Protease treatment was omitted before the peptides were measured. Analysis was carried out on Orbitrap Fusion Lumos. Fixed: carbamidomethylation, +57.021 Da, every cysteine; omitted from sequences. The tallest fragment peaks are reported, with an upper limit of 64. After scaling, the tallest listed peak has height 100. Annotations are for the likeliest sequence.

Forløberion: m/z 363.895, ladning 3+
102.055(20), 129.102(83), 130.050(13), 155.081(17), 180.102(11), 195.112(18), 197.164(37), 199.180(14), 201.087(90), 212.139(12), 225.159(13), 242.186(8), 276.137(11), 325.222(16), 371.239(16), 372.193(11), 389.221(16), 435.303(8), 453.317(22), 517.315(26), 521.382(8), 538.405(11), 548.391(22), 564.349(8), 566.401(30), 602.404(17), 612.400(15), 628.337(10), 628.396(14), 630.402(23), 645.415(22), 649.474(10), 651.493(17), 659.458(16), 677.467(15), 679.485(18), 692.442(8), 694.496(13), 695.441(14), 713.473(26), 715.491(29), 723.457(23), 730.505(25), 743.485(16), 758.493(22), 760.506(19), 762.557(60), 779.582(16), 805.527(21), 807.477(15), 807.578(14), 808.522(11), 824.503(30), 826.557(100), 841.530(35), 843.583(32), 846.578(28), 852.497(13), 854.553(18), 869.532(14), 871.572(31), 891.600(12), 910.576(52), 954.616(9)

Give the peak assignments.
* 201.087 = y2-H2O
* 843.583 = a7
* 871.572 = b7
* 517.315 = b4
* 758.493 = b6
* 453.317 = b4-CH4SO
* 645.415 = b5
* 102.055 = immonium E
* 854.553 = b7-NH3
* 195.112 = b3 2+
* 389.221 = b3
* 371.239 = b6-NH3 2+
* 325.222 = b3-CH4SO
* 807.578 = b7-CH4SO
* 694.496 = b6-CH4SO
* 225.159 = b2-NH3
* 372.193 = b3-NH3
* 242.186 = b2

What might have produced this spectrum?
KLM[Oxidation]KKLLEA (confidence 99%)

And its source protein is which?
Alpha-soluble NSF attachment protein (NAPA, P54920, Homo sapiens), residues 242 to 250.

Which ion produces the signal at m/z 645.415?
That peak, m/z 645.415, is b5: the first 5 residues (KLMKK), charge 1+.

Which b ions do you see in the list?
b2, b3, b4, b5, b6 and b7.